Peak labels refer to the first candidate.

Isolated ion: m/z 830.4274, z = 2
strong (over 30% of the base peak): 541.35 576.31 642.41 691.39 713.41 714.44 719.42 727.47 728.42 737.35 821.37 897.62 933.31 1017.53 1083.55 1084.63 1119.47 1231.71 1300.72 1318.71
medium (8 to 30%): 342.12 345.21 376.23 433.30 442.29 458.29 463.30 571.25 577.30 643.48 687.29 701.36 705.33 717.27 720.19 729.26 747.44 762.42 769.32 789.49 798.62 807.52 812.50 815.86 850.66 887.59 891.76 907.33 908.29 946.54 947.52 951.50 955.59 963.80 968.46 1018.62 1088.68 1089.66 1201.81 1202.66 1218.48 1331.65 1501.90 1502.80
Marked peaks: y2 +HW (342.12) | y4 +FS (576.31) | y5 +E (705.33) | y7 +PM (933.31) | y8 +W (1119.47) | y9 +V (1218.48) | y10 +L (1331.65) | b2 +(+229.16)-VL (442.29) | b3 +V (541.35) | b4 +W (727.47) | b6 +PM (955.59) | b7 +E (1084.63) | b8 +F (1231.71) | b9 +S (1318.71) | y5-H2O (687.29) | b9-H2O (1300.72) | prec-H2O++ (821.37) | y4 M+1 (577.30)
Top hit: (+229.16)-VLVWPMEFSHW
Est. probability: 0.99
Runners-up: none found
Mods: a TMT 6/10/11-plex tag on the N-terminus
Calculated mass: 1658.8482 Da
Precursor error: -4.8 ppm
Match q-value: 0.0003
Observed mass: 1658.840 Da
Termini: one end was not made by the enzyme
Order taken from the database: P5-M6, H10-W11

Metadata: The specimen is from Rattus norvegicus. Conditions of this sample: strain: Han Wistar (RjHan:WI); time: 12 weeks on diet; diet: CDAA and CSAA animals mixed in one TMT plex. The enzyme used for digestion was trypsin. The instrument was Orbitrap Fusion Lumos, and the fragmentation method was CID. Low-resolution MS/MS; allow 0.5 m/z on fragment masses.